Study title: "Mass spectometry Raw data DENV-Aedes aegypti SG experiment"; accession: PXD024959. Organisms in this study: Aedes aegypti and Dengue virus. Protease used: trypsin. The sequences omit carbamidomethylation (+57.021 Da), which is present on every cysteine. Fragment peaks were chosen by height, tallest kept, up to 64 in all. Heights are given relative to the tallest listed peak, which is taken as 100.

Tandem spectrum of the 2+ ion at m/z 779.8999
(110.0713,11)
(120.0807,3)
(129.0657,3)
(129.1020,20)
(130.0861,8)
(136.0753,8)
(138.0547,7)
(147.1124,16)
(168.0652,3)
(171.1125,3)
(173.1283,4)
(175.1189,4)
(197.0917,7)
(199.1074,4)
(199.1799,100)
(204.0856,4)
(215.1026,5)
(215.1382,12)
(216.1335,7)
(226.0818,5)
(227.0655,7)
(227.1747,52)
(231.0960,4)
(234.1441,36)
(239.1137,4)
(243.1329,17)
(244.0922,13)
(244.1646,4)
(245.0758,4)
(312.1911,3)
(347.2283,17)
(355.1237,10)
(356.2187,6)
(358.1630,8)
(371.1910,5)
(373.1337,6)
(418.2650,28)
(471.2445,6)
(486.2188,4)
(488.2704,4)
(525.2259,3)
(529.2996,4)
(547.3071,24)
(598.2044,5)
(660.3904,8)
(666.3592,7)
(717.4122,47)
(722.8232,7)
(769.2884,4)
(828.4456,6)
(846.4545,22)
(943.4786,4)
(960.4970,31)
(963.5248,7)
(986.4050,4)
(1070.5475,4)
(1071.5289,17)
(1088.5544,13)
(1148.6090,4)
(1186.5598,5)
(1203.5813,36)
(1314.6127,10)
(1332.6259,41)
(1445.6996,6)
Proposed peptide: ILEDQNEGLEALSK (secure, 99%)
Molecular formula: C66H111N17O26
Theoretical neutral mass: 1557.7886 Da
Precursor mass error: -2.2 ppm
Intensity explained: 84%
Cleavages seen: 13 of 13
Protein match: AAEL005258-PA (AaeL_AAEL005258, A0A1S4FA07)
Organism: Aedes aegypti
Explained peaks: y1-H2O (129.1020); y1-NH3 (130.0861); y1 (147.1124); int(GL) (171.1125); a2 (199.1799); int(LE-CO) (215.1382); y2-H2O (216.1335); int(ED-H2O) (227.0655); b2 (227.1747); y2 (234.1441); int(LE) (243.1329); int(DQ) (244.0922); int(ED) (245.0758); y3 (347.2283); int(EDQ-H2O) (355.1237); b3 (356.2187); int(LED) (358.1630); int(GLEA) (371.1910); int(EDQ) (373.1337); y4 (418.2650); b4 (471.2445); int(LEDQ) (486.2188); y5-H2O (529.2996); y5 (547.3071); y6 (660.3904); y7 (717.4122); y8-H2O (828.4456); y8 (846.4545); y9-NH3 (943.4786); y9 (960.4970); y10-H2O (1070.5475); y10-NH3 (1071.5289); y10 (1088.5544); y11-NH3 (1186.5598); y11 (1203.5813); y12-H2O (1314.6127); y12 (1332.6259); y13 (1445.6996)